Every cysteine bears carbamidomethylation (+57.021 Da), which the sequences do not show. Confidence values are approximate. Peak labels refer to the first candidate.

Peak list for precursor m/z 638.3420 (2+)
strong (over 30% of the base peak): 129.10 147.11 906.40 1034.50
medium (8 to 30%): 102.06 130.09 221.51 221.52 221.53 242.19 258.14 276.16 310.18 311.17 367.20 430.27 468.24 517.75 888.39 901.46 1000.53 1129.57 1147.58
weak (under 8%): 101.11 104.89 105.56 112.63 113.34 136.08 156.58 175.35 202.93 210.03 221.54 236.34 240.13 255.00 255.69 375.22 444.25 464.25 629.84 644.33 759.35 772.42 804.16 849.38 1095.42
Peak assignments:
147.11,y1
276.16,y2
375.22,y3
849.38,y7
906.40,y8
1034.50,y9
517.75,y9++
1147.58,y10
242.19,b2
772.42,b7
901.46,b8
1000.53,b9
1129.57,b10
129.10,y1-H2O
130.09,y1-NH3
258.14,y2-H2O
888.39,y8-H2O
101.11,a1
102.06,imm. E
Shortlist:
  KLKGTEDEVEK (0.99)
Formula: C54H94N14O21 | Theoretical neutral mass: 1274.6718 Da | Bond coverage: 8 of 10 | Observed mass: 1274.669 Da

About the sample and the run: Organism: Homo sapiens. For digestion, trypsin was used. Run on Q Exactive.